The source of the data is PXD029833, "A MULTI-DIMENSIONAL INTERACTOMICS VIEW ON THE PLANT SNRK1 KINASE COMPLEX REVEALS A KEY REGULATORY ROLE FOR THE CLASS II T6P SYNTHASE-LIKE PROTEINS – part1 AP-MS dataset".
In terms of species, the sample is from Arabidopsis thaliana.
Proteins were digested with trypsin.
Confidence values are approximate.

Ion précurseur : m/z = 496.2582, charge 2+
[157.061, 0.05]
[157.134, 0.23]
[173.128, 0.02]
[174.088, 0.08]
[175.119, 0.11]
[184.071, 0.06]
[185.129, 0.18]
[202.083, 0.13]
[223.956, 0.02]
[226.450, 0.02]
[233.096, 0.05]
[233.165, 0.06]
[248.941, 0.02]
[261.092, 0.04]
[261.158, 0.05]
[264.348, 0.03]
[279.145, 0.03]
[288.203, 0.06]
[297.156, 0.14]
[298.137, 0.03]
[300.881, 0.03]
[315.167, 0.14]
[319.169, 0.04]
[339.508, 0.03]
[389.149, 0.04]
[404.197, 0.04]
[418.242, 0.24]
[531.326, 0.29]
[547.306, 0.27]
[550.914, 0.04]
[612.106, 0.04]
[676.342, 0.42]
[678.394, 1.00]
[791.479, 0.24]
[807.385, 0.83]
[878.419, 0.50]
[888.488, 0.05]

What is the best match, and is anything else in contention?
LAMEQMLR (99%)

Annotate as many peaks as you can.
ion	m/z
y1	175.119
y2	288.203
y4	547.306
y5	676.342
y6	807.385
y6++	404.197
y7	878.419
b2	185.129
a2	157.134
internal-ME-CO	233.096
internal-ME	261.092
internal-MEQ	389.149

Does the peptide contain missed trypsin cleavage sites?
No site was missed.

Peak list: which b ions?
b2.